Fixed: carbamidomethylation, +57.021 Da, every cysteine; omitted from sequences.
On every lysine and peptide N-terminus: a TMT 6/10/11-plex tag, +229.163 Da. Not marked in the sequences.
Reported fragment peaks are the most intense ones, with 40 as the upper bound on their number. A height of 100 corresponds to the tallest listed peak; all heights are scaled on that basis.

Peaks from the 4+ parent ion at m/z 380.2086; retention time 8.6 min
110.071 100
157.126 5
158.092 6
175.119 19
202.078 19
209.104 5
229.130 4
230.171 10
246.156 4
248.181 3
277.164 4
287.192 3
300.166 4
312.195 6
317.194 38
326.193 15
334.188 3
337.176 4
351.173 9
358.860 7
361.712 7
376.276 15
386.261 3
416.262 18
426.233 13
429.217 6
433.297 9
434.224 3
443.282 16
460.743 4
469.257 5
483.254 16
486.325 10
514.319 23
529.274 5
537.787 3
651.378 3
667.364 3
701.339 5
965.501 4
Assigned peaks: imm H 110.071, y3 317.194, b4 514.319, y1 175.119, y4 416.262, b8 2+ 483.254, b3 443.282, b5 2+ 326.193, b7 2+ 426.233, tag ion 230.171, a4 486.325, b6 2+ 361.712, y1-NH3 158.092, int(AH) 209.104, y10-H2O 2+ 529.274, y2-NH3 229.130, y3-NH3 300.166, y2 246.156, b8 965.501, y5 2+ 277.164, y6 2+ 334.188, b1 287.192, b2 386.261, b5 651.378, y8 2+ 434.224, y6 667.364
First choice: GVGAHAENHVAAR (0.99)
Modified residues: only the fixed ones
Explained intensity: 77%
Backbone bonds with an ion: 12 of 12
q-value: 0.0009
Peptide ends: one end was not made by the enzyme

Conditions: Sample: Chryseobacterium sp. P567. Proteins were digested with trypsin. Tandem mass spectra were obtained on Orbitrap Exploris 480 by means of HCD fragmentation.